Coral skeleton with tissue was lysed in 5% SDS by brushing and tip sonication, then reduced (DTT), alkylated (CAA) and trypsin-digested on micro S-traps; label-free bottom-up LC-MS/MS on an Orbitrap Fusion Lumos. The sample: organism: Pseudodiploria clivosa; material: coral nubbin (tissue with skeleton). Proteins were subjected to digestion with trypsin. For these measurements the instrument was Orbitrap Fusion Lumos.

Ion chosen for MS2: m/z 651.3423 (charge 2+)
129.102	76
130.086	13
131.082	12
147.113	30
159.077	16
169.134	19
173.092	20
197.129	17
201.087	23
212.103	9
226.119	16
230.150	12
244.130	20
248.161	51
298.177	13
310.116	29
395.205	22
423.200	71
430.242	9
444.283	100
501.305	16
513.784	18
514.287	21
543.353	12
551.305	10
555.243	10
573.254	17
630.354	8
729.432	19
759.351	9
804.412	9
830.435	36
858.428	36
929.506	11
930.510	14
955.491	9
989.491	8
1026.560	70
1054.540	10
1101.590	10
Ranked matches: no confident match